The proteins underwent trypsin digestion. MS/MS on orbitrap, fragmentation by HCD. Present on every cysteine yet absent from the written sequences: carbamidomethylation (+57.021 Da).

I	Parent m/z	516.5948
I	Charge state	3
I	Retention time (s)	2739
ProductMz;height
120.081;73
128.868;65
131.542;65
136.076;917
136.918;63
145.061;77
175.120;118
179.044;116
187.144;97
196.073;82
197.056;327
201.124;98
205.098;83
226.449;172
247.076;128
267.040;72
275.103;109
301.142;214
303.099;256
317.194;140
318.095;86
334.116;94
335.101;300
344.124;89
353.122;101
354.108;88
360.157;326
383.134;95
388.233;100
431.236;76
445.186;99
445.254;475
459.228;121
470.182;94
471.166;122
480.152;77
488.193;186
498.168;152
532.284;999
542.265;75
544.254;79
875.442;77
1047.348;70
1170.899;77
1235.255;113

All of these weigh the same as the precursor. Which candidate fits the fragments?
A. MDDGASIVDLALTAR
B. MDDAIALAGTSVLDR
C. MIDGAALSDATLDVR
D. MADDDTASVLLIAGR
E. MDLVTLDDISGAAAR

MDLVTLDDISGAAAR, listed as E. Matches (b and y ions) = 2 for A, 2 for B, 2 for C, 1 for D and 8 for E.

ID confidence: 0.99
Fragment assignments: 175.120 y(1), 317.194 y(3), 388.233 y(4), 445.254 y(5), 532.284 y(6), 247.076 b(2), 360.157 b(3), 459.228 b(4), 542.265 b(5)-H2O, 431.236 a(4)